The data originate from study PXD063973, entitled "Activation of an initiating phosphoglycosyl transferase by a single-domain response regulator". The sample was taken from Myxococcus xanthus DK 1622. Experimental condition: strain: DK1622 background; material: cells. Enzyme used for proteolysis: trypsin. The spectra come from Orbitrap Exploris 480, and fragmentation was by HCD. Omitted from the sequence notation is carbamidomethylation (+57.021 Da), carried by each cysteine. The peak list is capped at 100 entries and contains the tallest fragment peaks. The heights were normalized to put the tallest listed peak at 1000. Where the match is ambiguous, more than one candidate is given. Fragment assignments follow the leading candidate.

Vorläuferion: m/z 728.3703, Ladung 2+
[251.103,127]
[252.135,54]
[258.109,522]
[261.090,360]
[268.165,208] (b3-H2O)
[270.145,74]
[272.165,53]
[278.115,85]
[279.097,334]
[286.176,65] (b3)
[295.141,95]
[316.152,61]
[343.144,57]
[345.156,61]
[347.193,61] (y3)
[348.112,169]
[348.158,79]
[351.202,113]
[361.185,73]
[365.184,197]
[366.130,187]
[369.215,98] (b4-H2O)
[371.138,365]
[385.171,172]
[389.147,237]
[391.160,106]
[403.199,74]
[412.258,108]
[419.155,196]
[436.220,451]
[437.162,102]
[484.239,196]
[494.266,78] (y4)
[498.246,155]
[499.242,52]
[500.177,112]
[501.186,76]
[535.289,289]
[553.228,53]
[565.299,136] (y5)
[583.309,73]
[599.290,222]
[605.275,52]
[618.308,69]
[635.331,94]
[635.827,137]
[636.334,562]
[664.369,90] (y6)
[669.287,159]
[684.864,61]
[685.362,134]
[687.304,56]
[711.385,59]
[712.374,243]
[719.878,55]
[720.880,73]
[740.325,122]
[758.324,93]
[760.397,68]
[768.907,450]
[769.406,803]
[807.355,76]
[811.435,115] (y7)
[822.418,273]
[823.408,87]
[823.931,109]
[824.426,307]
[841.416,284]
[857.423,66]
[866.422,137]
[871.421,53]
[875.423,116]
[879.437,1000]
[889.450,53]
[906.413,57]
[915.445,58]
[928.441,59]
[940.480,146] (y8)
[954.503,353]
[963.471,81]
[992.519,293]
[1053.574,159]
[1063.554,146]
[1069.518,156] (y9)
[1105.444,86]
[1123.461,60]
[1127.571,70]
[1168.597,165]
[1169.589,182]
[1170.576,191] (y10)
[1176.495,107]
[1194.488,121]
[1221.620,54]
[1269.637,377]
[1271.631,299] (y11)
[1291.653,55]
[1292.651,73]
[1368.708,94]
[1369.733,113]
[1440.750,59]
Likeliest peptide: ALTTEEFVAFAEK (fairly high, 90%)
Mods: none | Formula: C67H102N14O22 | Calculated monoisotopic mass: 1454.7293 Da | Precursor mass error: -2.2 ppm | Explained intensity: 10% | Backbone bonds with an ion: 9 of 12 | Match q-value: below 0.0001 | From protein: Aminopeptidase N (MXAN_5137, Q1D232) | Taxon: Myxococcus xanthus | Precursor neutral mass: 1454.726 Da | Residues whose order the peaks leave open: A1-L2, A11-K13
Further peaks fit a co-eluting peptide: EQMEQPAVTDVLELTHDAR [z=3] - 258.109 (b2), 361.185 (y3), 389.147 (b3), 498.246 (y4), 599.290 (y5), 712.374 (y6), 841.416 (y7), 954.503 (y8), 1053.574 (y9), 1168.597 (y10), 1269.637 (y11), 1368.708 (y12)